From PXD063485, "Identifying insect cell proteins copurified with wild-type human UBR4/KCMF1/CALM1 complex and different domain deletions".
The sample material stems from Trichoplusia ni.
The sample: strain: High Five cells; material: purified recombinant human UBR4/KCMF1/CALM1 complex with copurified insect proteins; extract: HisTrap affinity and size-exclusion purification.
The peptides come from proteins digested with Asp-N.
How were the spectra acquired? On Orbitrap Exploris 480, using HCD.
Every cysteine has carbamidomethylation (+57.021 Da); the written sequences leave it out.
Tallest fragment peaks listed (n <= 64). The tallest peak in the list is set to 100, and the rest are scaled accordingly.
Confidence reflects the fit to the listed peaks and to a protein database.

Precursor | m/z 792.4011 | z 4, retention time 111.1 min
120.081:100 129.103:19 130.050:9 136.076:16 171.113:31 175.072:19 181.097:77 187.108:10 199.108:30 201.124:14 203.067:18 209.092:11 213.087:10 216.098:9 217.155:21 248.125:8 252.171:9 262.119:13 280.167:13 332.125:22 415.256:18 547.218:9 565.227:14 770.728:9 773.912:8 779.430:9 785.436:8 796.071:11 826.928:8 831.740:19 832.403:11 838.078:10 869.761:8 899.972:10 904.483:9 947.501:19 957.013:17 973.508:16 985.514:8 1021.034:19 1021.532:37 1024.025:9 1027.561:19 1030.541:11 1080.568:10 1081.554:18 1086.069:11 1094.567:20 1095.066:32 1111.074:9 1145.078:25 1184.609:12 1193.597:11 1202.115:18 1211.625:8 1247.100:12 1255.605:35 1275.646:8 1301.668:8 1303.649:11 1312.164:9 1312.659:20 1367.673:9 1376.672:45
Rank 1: DSFNTFFSETGAGKHVPRAVFVDLEPTVV
Conf.: uncertain, 60%
Observed mass: 3165.575 Da
Annotated peaks: 120.081 (imm F) | 1376.672 (b25²⁺) | 1255.605 (b23²⁺) | 332.125 (b3-H2O) | 217.155 (y2) | 1312.659 (b24²⁺ isotope) | 175.072 (a2) | 415.256 (y4) | 203.067 (b2) | 565.227 (b5) | 1247.100 (b23-NH3²⁺) | 1303.649 (b24-NH3²⁺) | 547.218 (b5-H2O) | 1312.164 (b24²⁺) | 1367.673 (b25-H2O²⁺)